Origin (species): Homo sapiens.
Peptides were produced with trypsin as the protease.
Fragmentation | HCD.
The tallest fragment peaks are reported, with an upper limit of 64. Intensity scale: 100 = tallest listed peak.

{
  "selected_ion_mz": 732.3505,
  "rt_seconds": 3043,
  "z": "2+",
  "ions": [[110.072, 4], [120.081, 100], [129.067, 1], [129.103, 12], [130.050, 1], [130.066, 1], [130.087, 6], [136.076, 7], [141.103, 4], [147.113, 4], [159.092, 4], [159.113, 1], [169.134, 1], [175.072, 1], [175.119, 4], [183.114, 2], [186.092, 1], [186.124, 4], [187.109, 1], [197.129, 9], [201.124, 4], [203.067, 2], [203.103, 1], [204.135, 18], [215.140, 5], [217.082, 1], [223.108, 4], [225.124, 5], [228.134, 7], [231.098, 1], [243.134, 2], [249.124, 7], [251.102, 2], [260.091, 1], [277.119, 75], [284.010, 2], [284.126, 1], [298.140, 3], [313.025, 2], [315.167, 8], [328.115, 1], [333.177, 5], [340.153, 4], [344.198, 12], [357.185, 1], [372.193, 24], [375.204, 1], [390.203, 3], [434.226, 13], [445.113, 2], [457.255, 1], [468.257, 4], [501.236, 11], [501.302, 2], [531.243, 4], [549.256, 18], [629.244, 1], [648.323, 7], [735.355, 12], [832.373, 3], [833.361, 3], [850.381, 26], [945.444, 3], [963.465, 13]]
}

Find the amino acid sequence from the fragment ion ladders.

The precursor has m/z 732.3505 and charge 2+, which gives a neutral mass of 1462.686 Da.

Beginning at water plus a proton (19.018), read the y ions from the C-terminus:
y1 147.113: +128.095 = K
y2 204.135: +57.022 = G
y3 333.177: +129.042 = E
y4 434.226: +101.049 = T
y5 549.256: +115.030 = D
y6 648.323: +99.067 = V
y7 735.355: +87.032 = S
y8 850.381: +115.026 = D
y9 963.465: +113.084 = L/I
Step from the final y ion to the whole peptide (MH+): 500.23 = an unassigned stretch

b series, read from the N-terminus, starting from a proton (1.007):
b 225.124: +224.117 = an unassigned stretch
b 372.193: +147.069 = F
b 501.236: +129.043 = E

Together the steps give [224.117 Da]FELDSVDTEGK, with each open stretch written as its mass. L stands for leucine or isoleucine, which have the same mass.

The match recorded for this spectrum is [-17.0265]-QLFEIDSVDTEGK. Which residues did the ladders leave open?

The gap of 224.117 is [-17.0265]-QL, calculated 224.116.
Peptide mass: 1462.683 Da (calculated).

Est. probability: 0.99
Ion assignments: 120.08 F immonium, 277.12 int(FE), 850.38 y8, 372.19 b3, 549.26 y5, 204.14 y2, 434.23 y4, 963.47 y9, 735.36 y7, 129.10 y1-H2O, 344.20 a3, 501.24 b4, 197.13 a2, 315.17 y3-H2O, 648.32 y6, 249.12 int(FE-CO), 130.09 y1-NH3, 333.18 y3, 225.12 b2, 215.14 int(EI-CO), 147.11 y1, 186.12 y2-H2O, 531.24 y5-H2O, 390.20 int(LFE), 833.36 y8-NH3, 832.37 y8-H2O, 203.07 int(DS), 243.13 int(EI), 187.11 y2-NH3, 231.10 int(TE), 175.07 int(DS-CO), 203.10 int(TE-CO), 217.08 int(DT)